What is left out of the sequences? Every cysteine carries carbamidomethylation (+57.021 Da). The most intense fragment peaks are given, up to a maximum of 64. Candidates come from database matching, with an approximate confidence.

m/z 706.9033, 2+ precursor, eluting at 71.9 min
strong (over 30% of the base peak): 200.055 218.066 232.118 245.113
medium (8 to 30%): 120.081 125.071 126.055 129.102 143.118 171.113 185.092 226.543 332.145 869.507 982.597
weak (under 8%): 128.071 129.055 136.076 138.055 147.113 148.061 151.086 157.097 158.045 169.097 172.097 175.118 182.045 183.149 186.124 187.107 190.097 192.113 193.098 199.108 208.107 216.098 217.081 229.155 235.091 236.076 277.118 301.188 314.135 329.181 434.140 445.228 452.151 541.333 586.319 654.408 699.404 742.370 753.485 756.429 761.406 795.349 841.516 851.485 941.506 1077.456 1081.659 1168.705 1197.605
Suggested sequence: SAGIKEIGIIVSPE
Confidence in the match: 0.99
Not ruled out: nothing close
Mass error: -0.1 ppm | Share of listed intensity explained: 33% | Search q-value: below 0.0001 | Protein match: Glucose-1-phosphate thymidylylransferase, long form (Ferpe_1869, H9UEH5) | Protein's organism: Fervidobacterium pennivorans | Measured neutral mass: 1411.792 Da | Termini: one end was not made by the enzyme
Ions assigned:
  245.113 y(2)
  332.145 y(3)
  869.507 b(9)
  982.597 b(10)
  756.429 b(8)
  541.333 b(11)²⁺
  586.319 b(6)
  699.404 b(7)
  1168.705 b(12)
  1081.659 b(11)
  841.516 a(9)
  216.098 b(3)
  314.135 y(3)-H2O
  148.061 y(1)
  301.188 a(4)
  329.181 b(4)

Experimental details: Species sampled: Fervidobacterium pennivorans DSM 9078. Recorded for this sample: strain: DSM 9078; genome: CP003260. For digestion, trypsin was used. These spectra were measured on Orbitrap Exploris 480.